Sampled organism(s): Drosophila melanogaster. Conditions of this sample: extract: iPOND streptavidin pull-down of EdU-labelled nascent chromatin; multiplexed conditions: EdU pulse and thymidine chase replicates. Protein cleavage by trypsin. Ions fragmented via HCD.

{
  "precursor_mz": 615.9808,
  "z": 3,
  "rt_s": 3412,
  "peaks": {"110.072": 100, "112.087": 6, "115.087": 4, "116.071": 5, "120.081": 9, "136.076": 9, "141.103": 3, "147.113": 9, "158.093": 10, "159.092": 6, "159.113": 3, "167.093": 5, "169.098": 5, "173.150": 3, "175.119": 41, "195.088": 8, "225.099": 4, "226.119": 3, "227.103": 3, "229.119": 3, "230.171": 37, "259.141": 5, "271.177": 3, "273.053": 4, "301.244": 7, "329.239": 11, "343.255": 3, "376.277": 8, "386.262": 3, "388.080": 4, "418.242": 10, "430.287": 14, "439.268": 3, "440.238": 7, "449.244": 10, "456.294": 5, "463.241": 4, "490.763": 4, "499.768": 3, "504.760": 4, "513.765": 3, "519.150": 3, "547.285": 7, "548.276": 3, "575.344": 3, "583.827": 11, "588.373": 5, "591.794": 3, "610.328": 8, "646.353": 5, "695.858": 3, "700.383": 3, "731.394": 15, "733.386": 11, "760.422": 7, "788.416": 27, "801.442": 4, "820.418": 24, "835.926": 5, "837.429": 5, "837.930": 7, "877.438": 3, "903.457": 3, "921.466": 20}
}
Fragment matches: immonium H (110.07), immonium R-NH3 (112.09), y1-NH3 (158.09), immonium W (159.09), int. GH-CO (167.09), y1 (175.12), int. GH (195.09), int. VE (229.12), cleaved tag (230.17), y2-NH3 (259.14), a1 (301.24), b1 (329.24), y4 (418.24), b2 (430.29), b6^2+ (463.24), b7-H2O^2+ (504.76), b7^2+ (513.77), y5 (547.29), b8-H2O^2+ (548.28), a3 (588.37), b9-H2O^2+ (591.79), y6 (646.35), b4 (731.39), y7 (733.39), a5 (760.42), b5 (788.42), y8 (820.42), y9-H2O (903.46), y9 (921.47)
Best hit: [TMT6plex]-VTWDGHTSSVEAATR - 0.99
Modifications: a TMT 6/10/11-plex tag on the N-terminus; Molecular formula: C76[13C]4H125N22[15N]O27; Bond coverage: 11 of 14; Protein: Splicing factor 3A subunit 1 (Sf3a1, Q9VEP9); Position in protein: 509-523; Observed mass: 1844.921 Da